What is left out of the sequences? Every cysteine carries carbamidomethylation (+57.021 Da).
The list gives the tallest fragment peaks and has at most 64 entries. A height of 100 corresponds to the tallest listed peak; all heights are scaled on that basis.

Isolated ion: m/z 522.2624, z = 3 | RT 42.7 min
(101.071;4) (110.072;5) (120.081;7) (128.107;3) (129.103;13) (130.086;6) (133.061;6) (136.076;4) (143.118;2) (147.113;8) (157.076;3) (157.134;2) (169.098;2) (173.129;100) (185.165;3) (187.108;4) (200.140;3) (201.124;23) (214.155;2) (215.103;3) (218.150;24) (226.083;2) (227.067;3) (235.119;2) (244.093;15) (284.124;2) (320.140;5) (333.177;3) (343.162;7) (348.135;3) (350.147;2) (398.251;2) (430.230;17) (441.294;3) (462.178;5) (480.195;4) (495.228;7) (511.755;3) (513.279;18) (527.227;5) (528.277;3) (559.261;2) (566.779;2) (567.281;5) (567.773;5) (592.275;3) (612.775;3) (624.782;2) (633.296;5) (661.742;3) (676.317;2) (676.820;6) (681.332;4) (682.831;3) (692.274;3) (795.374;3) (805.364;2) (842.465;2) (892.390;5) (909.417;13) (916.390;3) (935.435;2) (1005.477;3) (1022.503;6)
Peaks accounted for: {"y1 +K": 147.113, "y2 +A": 218.150, "y3 +D": 333.177, "y4 +P": 430.230, "y6 +NH": 681.332, "y7 +N": 795.374, "y8 +N": 909.417, "y9 +L": 1022.503, "y9²⁺": 511.755, "y11²⁺ +DQ": 633.296, "y12²⁺ +V": 682.831, "b2 +SL": 201.124, "y1-H2O": 129.103, "y1-NH3": 130.086, "y2-H2O": 200.140, "y8-NH3": 892.390, "y9-NH3": 1005.477, "y10-H2O²⁺": 566.779, "y11-NH3²⁺": 624.782, "a2": 173.129, "internal-VD-CO": 187.108, "internal-VD": 215.103, "internal-HP": 235.119, "internal-DQ": 244.093, "internal-PDA": 284.124, "internal-VDQ": 343.162, "internal-HPD": 350.147, "internal-NNNH": 480.195, "imm. Q": 101.071, "imm. H": 110.072}
Suggested sequence: SLVDQLNNNHPDAK
P(correct): 99%
Molecular formula: C65H105N21O24
Explained intensity: 69%
Backbone bonds with an ion: 10 of 13
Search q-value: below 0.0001
Neutral mass: 1563.765 Da

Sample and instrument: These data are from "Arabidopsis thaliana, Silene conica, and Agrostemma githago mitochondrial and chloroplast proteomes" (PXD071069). Recorded for this sample: organism: Arabidopsis thaliana; strain: Col-0; material: purified chloroplasts from rosette leaves; time: about 9 weeks after sowing; medium: potting mix, short day (10 h light); extract: PreOmics iST lysis, S-trap tryptic digest. The protease here was trypsin. MS2 spectra: HCD, acquired on Q Exactive HF.